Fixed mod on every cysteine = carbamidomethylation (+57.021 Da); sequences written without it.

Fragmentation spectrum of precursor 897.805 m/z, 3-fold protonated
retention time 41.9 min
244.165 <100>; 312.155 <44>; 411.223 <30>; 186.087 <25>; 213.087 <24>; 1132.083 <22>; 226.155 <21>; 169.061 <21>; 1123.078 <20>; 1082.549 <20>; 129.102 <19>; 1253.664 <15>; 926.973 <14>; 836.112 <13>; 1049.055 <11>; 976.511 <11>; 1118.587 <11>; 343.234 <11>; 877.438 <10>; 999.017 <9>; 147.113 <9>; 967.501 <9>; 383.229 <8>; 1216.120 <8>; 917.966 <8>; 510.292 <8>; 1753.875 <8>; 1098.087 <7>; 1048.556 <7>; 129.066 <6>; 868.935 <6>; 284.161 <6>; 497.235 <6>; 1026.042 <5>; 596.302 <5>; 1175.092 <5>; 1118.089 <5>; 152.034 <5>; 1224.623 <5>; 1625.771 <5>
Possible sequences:
  GQPDVVVKEDEEYKRVDFSKVPK (90%)
Intensity explained: 69% | Protein match: Acetyl-CoA acetyltransferase, mitochondrial (ACAT1, P24752) | Residues: 244-266 | Taxon: Homo sapiens
Annotated peaks:
244.165 <100> "y2"; 312.155 <44> "internal PDV"; 411.223 <30> "internal PDVV"; 186.087 <25> "b2"; 213.087 <24> "internal PD"; 1132.083 <22> "none"; 226.155 <21> "y2-H2O"; 169.061 <21> "b2-NH3"; 1123.078 <20> "none"; 1082.549 <20> "none"; 129.102 <19> "y1-H2O"; 1253.664 <15> "y21^2"; 926.973 <14> "none"; 836.112 <13> "y21^3"; 1049.055 <11> "y17^2 isotope"; 976.511 <11> "none"; 1118.587 <11> "none"; 343.234 <11> "y3"; 877.438 <10> "none"; 999.017 <9> "y16^2"; 147.113 <9> "y1"; 967.501 <9> "none"; 383.229 <8> "none"; 1216.120 <8> "b21-NH3^2"; 917.966 <8> "none"; 510.292 <8> "internal PDVVV"; 1753.875 <8> "none"; 1098.087 <7> "y18^2"; 1048.556 <7> "y17^2"; 129.066 <6> "none"; 868.935 <6> "none"; 284.161 <6> "none"; 497.235 <6> "b5"; 1026.042 <5> "none"; 596.302 <5> "b6"; 1175.092 <5> "b20^2"; 1118.089 <5> "none"; 152.034 <5> "none"; 1224.623 <5> "b21^2"; 1625.771 <5> "none"

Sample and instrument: The sample under study is from Homo sapiens. Recorded for this sample: clinical group: histologically normal; time: fetal; material: ovary; extract: basic reversed-phase peptide fractionation; method: basic reversed-phase fractionation, LTQ Orbitrap Elite; fraction: 13. The protease here was trypsin. The spectra were recorded with HCD fragmentation.